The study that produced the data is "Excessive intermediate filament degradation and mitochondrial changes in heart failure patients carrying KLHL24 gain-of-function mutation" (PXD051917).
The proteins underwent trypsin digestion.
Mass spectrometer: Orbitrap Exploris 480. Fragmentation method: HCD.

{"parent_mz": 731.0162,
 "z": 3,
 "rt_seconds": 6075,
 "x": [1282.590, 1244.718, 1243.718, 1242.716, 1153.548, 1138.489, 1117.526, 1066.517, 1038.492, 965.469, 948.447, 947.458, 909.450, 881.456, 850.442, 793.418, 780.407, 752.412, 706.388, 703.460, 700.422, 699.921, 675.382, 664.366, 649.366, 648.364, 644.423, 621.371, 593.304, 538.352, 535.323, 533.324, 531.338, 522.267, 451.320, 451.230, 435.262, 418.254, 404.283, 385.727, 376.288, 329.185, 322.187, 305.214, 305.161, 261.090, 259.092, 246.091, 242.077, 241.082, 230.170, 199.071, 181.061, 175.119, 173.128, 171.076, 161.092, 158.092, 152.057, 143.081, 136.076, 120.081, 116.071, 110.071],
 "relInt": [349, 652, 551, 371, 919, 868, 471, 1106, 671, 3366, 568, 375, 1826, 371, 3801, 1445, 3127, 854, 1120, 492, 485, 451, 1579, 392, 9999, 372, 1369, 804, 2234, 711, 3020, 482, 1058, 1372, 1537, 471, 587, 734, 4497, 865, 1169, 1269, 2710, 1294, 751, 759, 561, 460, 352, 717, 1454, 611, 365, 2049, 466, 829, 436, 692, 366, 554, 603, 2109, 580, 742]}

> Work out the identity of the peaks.
| m/z | ion |
|---|---|
| 649.37 | b3 |
| 404.28 | b1 |
| 850.44 | y8 |
| 965.47 | y9 |
| 780.41 | b4 |
| 535.32 | b2 |
| 322.19 | y2 |
| 593.30 | y5 |
| 120.08 | immonium F |
| 175.12 | y1 |
| 909.45 | b5 |
| 793.42 | y7 |
| 522.27 | y4 |
| 305.21 | tag ion |
| 376.29 | a1 |
| 706.39 | y6 |
| 1066.52 | y10 |
| 1153.55 | y11 |
| 752.41 | a4 |
| 621.37 | a3 |
| 261.09 | internal ME |
| 305.16 | y2-NH3 |
| 241.08 | internal EE-H2O |
| 158.09 | y1-NH3 |
| 1038.49 | b6 |
| 948.45 | y9-NH3 |
| 259.09 | internal EE |
| 143.08 | internal AA |
| 451.23 | y3 |
| 246.09 | internal MN |
| 947.46 | y9-H2O |
| 881.46 | a5 |
| 1282.59 | y12 |

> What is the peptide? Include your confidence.
[+304.2071]-VMNMEESTN[+0.9840]GSLAAEFR, high, 99%